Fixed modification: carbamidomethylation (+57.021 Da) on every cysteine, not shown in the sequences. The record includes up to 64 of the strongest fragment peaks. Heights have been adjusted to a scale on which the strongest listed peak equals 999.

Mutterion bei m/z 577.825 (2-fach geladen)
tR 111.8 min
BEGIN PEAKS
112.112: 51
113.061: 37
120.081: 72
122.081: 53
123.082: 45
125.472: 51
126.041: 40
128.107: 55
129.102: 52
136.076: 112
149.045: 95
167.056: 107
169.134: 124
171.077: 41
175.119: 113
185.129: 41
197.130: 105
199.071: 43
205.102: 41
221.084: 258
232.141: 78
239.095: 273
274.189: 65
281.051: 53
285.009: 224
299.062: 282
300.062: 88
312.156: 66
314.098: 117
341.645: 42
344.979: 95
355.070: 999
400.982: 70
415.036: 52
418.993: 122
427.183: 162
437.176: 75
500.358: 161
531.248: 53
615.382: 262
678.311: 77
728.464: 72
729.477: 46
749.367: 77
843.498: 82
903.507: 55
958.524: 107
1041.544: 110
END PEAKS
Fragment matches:
mz,ion
175.119,y1
274.189,y2
500.358,y4
615.382,y5
728.464,y6
843.498,y7
958.524,y8
197.130,b2
312.156,b3
427.183,b4
112.112,a1
169.134,a2
Best hit: (+26.02)-LGDDIDLIVR 0.85
Calculated monoisotopic mass: 1153.6343 Da
Explained intensity: 25%
From protein: Eukaryotic translation initiation factor 3 subunit D (Eif3d, O70194)
Position in protein: 365-374
Species: Mus musculus
Measured neutral mass: 1153.635 Da
Residues whose order the peaks leave open: L1-G2

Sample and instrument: The sample originates from Mus musculus. Conditions of this sample: strain: Flp-In T-REx 293; material: cells; genotype: TBLR1 knockout; treatment: bait: wild-type TBLR1-mCherry. Proteins were cut into peptides with trypsin. Method used for fragmentation: HCD.